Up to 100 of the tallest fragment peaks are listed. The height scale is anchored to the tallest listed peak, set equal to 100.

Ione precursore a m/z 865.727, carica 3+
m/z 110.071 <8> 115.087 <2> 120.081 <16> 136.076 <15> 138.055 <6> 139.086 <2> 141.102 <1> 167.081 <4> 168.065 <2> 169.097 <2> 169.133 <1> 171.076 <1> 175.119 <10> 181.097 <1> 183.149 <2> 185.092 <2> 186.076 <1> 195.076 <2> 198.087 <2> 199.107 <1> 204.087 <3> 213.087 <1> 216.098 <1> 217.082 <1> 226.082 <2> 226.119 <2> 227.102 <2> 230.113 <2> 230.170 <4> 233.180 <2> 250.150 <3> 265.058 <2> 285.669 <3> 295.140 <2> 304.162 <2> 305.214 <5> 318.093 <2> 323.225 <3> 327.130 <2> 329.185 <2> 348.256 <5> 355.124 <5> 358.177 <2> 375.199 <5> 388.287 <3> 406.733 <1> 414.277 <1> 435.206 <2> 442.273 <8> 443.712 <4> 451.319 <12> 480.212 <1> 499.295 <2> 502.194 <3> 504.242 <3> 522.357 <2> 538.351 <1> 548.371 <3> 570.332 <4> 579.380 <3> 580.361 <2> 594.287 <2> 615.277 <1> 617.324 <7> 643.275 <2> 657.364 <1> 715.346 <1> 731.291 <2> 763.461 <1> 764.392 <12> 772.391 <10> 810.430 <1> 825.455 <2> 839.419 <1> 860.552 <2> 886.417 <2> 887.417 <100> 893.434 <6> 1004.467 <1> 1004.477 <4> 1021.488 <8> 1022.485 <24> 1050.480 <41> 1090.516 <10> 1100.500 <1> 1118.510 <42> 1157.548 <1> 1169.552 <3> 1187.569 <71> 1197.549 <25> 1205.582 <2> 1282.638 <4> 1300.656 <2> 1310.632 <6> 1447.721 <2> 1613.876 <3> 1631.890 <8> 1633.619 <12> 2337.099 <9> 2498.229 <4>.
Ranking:
- [TMTpro]-HGASDDYFIPS[Phospho]QEFLEAER - firm
Theoretical neutral mass: 2594.1651 Da
Intensity explained: 68%
Bonds covered: 17 of 18
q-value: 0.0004
Peak annotations: 110.071 is immonium H, 120.081 is immonium F, 136.076 is immonium Y, 175.119 is y1, 198.087 is int(GAS-H2O), 216.098 is int(GAS), 250.150 is b2²⁺, 265.058 is int(PS[Phospho]), 285.669 is b3²⁺, 304.162 is y2, 305.214 is whole tag, 318.093 is int(SDD), 329.185 is b4²⁺, 375.199 is y3, 414.277 is a1, 435.206 is b6-H2O²⁺, 442.273 is b1, 499.295 is b2, 504.242 is y4, 570.332 is b3, 594.287 is y10-H3PO4²⁺, 617.324 is y5, 643.275 is y10²⁺, 657.364 is b4, 764.392 is y6, 772.391 is b5, 887.417 is b6, 893.434 is y7, 1004.467 is y8-NH3, 1021.488 is y8, 1022.485 is a7, 1050.480 is b7, 1090.516 is y9-H3PO4, 1169.552 is a8, 1187.569 is y10-H3PO4, 1197.549 is b8, 1282.638 is a9, 1300.656 is y11-H3PO4, 1310.632 is b9, 1447.721 is y12-H3PO4

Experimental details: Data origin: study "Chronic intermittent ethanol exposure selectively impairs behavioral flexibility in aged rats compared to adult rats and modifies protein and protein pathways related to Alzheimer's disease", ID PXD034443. Sample from Rattus norvegicus. The proteins were cleaved with trypsin. Recorded on Q Exactive HF.